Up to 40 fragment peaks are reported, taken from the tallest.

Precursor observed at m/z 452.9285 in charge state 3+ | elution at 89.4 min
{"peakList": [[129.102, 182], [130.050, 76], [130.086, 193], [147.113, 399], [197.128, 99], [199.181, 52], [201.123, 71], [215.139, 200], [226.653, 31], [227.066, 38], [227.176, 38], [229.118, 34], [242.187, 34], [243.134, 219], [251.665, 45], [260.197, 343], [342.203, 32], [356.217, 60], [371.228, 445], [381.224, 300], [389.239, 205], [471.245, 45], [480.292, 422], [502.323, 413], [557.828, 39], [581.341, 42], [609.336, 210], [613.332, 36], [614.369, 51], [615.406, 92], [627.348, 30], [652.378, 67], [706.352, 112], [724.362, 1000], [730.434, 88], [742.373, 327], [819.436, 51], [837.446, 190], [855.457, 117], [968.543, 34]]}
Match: ELRVEDLIEIK
Confidence: 99%
Next best: none found
Mods: none
Formula: C60H105N15O20
Monoisotopic mass: 1355.7660 Da
Error: -1.7 ppm
Intensity explained: 91%
Bonds covered: 8 of 10
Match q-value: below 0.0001
Protein match: Pre-mRNA-processing factor 19 (LOC113504409, A0A7E5WP71)
Species: Trichoplusia ni
Order taken from the database: R3-E5
Annotated peaks:
- y1-H2O, 129.102
- y1-NH3, 130.086
- y1, 147.113
- int LI-CO, 199.181
- int VE-CO, 201.123
- a2, 215.139
- int LI, 227.176
- int VE, 229.118
- y2-H2O, 242.187
- b2, 243.134
- y4^2, 251.665
- y2, 260.197
- int DLI, 342.203
- int LIE, 356.217
- y3-H2O, 371.228
- b3-H2O, 381.224
- y3, 389.239
- int EDLI, 471.245
- b4-H2O, 480.292
- y4, 502.323
- y9^2, 557.828
- b5-H2O, 609.336
- y10^2, 614.369
- y5, 615.406
- b5, 627.348
- b6-H2O, 724.362
- y6, 730.434
- b6, 742.373
- b7-H2O, 837.446
- b7, 855.457
- b8, 968.543

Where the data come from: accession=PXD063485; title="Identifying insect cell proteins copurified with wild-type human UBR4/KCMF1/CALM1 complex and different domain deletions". Sampled organism(s): Trichoplusia ni. Proteins were proteolysed with trypsin. Instrument: Orbitrap Exploris 480, HCD.